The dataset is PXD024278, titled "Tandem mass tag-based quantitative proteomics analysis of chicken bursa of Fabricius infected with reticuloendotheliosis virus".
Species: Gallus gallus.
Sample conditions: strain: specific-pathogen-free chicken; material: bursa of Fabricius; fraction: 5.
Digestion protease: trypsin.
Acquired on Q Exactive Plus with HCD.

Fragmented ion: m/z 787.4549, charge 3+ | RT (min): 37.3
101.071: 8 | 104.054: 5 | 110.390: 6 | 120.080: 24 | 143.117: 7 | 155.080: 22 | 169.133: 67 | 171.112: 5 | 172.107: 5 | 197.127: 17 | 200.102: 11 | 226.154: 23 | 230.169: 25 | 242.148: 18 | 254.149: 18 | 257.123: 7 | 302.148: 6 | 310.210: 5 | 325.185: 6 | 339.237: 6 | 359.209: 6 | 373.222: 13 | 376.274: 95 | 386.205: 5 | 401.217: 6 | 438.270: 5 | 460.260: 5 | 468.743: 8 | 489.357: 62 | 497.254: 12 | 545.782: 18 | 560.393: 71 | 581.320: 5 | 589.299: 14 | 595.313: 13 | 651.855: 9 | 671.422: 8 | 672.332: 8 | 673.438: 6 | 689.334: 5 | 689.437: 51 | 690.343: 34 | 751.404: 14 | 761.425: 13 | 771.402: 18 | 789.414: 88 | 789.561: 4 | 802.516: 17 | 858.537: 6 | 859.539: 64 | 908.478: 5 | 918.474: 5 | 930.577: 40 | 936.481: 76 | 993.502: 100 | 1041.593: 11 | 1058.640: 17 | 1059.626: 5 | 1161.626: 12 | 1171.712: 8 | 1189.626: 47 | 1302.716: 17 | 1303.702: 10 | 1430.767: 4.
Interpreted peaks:
376.274,y1+ +K(+229.16)
489.357,y2+ +L
560.393,y3+ +A
689.437,y4+ +E
802.516,y5+ +L
859.539,y6+ +G
930.577,y7+ +A
1058.640,y8+ +Q
1171.712,y9+ +I
359.209,b1+ +(+229.16)-E
460.260,b2+ +T
589.299,b3+ +E
690.343,b4+ +T
789.414,b5+ +V
936.481,b6+ +F
993.502,b7+ +G
1189.626,b9+ +PV
1302.716,b10+ +I
1430.767,b11+ +Q
671.422,y4-H2O+
672.332,b4-H2O+
771.402,b5-H2O+
918.474,b6-H2O+
1161.626,a9+
143.117,int. GL-CO
155.080,int. GP
169.133,int. PV-CO
171.112,int. GL
172.107,int. QA-CO
197.127,int. PV
200.102,int. QA
242.148,int. IQ
254.149,int. GPV
257.123,int. QAG
302.148,int. FGP
310.210,int. PVI
401.217,int. VFGP
438.270,int. PVIQ
101.071,immonium Q
120.080,immonium F
230.169,cleaved tag
Possible sequences:
#1 (+229.16)-ETETVFGPVIQAGLEALK(+229.16) - 99%
PTMs: a TMT 6/10/11-plex tag on the N-terminus and a TMT 6/10/11-plex tag on K18
Monoisotopic mass: 2359.3405 Da
Explained intensity: 85%
Backbone bonds with an ion: 16 of 17
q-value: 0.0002
From protein: SEC24 homolog C, COPII coat complex component (SEC24C, A0A3Q2UGR5)